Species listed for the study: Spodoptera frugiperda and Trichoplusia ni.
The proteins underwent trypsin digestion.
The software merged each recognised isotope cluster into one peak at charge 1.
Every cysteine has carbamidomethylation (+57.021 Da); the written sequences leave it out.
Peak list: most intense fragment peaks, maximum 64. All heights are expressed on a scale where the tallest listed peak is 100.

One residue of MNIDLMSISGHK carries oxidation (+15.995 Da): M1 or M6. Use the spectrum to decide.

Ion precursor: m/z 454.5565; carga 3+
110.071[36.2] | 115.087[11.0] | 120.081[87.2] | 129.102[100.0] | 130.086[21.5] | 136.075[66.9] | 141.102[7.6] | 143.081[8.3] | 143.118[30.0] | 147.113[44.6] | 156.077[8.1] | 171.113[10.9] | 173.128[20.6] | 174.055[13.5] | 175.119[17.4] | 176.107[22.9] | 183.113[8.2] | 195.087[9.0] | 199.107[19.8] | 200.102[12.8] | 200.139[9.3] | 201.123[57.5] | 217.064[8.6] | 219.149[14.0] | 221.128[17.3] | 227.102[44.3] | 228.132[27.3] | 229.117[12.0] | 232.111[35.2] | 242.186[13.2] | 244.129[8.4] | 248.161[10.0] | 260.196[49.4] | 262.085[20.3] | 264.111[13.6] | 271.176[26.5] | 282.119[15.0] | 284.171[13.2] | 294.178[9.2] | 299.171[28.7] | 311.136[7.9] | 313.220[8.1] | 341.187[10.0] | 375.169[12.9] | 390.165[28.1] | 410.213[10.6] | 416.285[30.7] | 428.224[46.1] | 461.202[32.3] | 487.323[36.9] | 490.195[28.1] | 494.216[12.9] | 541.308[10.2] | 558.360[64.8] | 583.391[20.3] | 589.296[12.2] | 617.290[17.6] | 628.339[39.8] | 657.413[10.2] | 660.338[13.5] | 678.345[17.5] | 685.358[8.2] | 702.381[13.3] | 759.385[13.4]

What is seen for b2 at 262.085, b4 at 490.195 and y7 at 759.385 fits M1 and does not fit M6. M1 is the modified position, so the peptide reads M[+15.9949]NIDLMSISGHK.

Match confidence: very high, 99%
Identified fragments: 110.071 is imm H, 129.102 is y1-H2O, 130.086 is y1-NH3, 147.113 is y1, 262.085 is b2, 264.111 is internal-SGH-H2O, 282.119 is internal-SGH, 284.171 is y2, 375.169 is b3, 410.213 is y4-H2O, 428.224 is y4, 490.195 is b4, 541.308 is y5, 628.339 is y6, 759.385 is y7